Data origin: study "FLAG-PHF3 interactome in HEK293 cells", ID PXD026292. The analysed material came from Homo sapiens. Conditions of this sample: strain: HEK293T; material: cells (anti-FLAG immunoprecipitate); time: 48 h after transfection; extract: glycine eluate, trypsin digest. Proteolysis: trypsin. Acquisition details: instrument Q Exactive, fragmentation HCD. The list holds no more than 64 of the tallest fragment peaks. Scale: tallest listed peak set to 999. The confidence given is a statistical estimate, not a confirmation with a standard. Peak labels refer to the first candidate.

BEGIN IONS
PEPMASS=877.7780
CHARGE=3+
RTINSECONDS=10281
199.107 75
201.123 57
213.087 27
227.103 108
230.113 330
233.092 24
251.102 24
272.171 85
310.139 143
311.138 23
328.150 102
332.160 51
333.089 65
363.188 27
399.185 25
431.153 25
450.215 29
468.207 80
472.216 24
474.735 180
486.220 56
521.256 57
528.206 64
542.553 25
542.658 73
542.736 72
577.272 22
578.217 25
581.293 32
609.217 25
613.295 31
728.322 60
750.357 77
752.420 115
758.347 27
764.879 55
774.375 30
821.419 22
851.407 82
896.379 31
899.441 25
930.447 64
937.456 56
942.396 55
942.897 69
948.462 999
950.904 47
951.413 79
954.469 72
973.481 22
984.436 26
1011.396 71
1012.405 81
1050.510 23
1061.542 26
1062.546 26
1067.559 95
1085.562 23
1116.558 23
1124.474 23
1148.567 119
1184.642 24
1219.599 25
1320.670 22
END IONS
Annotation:
y3	363.188
y4	450.215
y5	521.256
y7	750.357
y8	851.407
y9	948.462
y9++	474.735
y10	1061.542
y11	1148.567
y12	1219.599
y13	1320.670
b2	251.102
b6	758.347
b9	1085.562
y9-H2O	930.447
y15-H2O++	764.879
y16-H2O++	821.419
b2-H2O	233.092
b3-H2O	332.160
b8-H2O	954.469
b9-H2O	1067.559
internal PT	199.107
internal SL	201.123
internal PE	227.103
internal TQ	230.113
internal PET-H2O	310.139
internal PET	328.150
internal PETA	399.185
internal PETAS	486.220
y10 iso1	1062.546
Interpretation: YSVFNFLTLPETASLPTTQASSEK, probability 0.99
Calculated mass: 2630.3116 Da
Explained intensity: 66%
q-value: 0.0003
Protein's organism: Homo sapiens
Precursor neutral mass: 2630.312 Da